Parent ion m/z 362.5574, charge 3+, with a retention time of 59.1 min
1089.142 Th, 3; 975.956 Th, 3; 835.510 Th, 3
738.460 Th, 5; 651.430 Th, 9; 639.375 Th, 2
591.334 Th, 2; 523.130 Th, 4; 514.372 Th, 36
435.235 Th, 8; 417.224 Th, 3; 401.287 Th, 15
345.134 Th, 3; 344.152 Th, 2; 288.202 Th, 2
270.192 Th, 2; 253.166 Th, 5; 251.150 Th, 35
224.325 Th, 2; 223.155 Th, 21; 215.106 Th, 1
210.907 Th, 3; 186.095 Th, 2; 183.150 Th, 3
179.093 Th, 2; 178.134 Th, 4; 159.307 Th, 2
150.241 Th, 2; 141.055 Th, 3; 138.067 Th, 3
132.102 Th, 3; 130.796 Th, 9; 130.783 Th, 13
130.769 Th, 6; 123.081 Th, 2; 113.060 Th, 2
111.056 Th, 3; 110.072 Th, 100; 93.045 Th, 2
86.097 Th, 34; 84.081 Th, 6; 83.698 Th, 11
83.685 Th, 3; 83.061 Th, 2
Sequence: HLPSHIRIL 0.99
Mods: none
Elemental formula: C50H84N16O11
Theoretical neutral mass: 1084.6505 Da
Mass error: -0.2 ppm
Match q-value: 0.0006
Precursor neutral mass: 1084.650 Da
Stretches of unproven order: H1-L2, R7-I8
Explained peaks:
1089.142 Th, 3 [none]; 975.956 Th, 3 [none]; 835.510 Th, 3 [y(7)]
738.460 Th, 5 [y(6)]; 651.430 Th, 9 [y(5)]; 639.375 Th, 2 [none]
591.334 Th, 2 [internal-PSHIR]; 523.130 Th, 4 [none]; 514.372 Th, 36 [y(4)]
435.235 Th, 8 [b(4)]; 417.224 Th, 3 [b(4)-H2O]; 401.287 Th, 15 [y(3)]
345.134 Th, 3 [none]; 344.152 Th, 2 [none]; 288.202 Th, 2 [none]
270.192 Th, 2 [internal-IR]; 253.166 Th, 5 [none]; 251.150 Th, 35 [b(2)]
224.325 Th, 2 [none]; 223.155 Th, 21 [a(2)]; 215.106 Th, 1 [none]
210.907 Th, 3 [none]; 186.095 Th, 2 [none]; 183.150 Th, 3 [none]
179.093 Th, 2 [none]; 178.134 Th, 4 [none]; 159.307 Th, 2 [none]
150.241 Th, 2 [none]; 141.055 Th, 3 [none]; 138.067 Th, 3 [none]
132.102 Th, 3 [y(1)]; 130.796 Th, 9 [none]; 130.783 Th, 13 [none]
130.769 Th, 6 [none]; 123.081 Th, 2 [none]; 113.060 Th, 2 [none]
111.056 Th, 3 [none]; 110.072 Th, 100 [imm. H]; 93.045 Th, 2 [none]
86.097 Th, 34 [imm. L/I]; 84.081 Th, 6 [none]; 83.698 Th, 11 [none]
83.685 Th, 3 [none]; 83.061 Th, 2 [none]

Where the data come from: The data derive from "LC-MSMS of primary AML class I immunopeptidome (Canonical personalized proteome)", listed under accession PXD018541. In terms of species, the sample is from Homo sapiens. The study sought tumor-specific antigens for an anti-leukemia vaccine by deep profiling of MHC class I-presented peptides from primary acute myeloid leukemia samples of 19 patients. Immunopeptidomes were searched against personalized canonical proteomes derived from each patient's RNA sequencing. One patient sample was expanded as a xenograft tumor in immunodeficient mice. Experimental condition: material: leukemic blasts; clinical group: acute myeloid leukemia; extract: MHC class I peptides. The samples were not digested with a protease. What were the spectra measured on? Q Exactive HF.